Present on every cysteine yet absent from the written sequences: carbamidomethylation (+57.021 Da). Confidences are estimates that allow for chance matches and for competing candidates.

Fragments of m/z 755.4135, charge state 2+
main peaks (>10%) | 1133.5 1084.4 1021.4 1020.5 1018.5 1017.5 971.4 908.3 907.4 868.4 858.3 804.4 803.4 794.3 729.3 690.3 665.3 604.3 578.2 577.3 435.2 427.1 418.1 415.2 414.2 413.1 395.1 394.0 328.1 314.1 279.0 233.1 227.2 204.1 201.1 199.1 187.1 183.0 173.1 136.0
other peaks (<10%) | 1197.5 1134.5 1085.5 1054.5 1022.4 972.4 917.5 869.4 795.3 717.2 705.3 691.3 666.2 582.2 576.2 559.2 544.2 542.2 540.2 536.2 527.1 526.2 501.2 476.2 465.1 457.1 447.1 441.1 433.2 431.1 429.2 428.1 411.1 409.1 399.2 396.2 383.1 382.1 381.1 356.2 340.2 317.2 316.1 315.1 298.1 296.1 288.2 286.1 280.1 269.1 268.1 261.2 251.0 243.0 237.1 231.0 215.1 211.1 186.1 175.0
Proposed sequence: YDDVTLLLYPLGK
P(correct): 99%
Other possibilities: none in contention
Mods: none
Elemental formula: C72H112N14O21
Monoisotopic mass: 1508.8126 Da
Precursor error: -0.1 ppm
Share of listed intensity explained: 29%
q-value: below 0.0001
Taxon: Trichodesmium erythraeum
Precursor neutral mass: 1508.812 Da
Order not shown by the fragments: Y1-D2, T5-L6, G12-K13
Assigned peaks:
ion	m/z
y2-H2O	186.1
y2-NH3	187.1
y2	204.1
a2	251.0
b2-H2O	261.2
b2	279.0
y3	317.2
b3	394.0
b3 isotope	395.1
y4	414.2
y4 isotope	415.2
a4	465.1
b5-H2O	576.2
y5	577.3
y6	690.3
y7	803.4
y9	1017.5

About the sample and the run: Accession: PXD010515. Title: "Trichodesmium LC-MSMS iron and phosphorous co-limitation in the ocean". In terms of species, the sample is from Trichodesmium erythraeum IMS101. The sample: strain: IMS101. Protein cleavage by trypsin. Instrument of acquisition: Orbitrap Fusion. Low-resolution MS/MS; allow 0.5 m/z on fragment masses.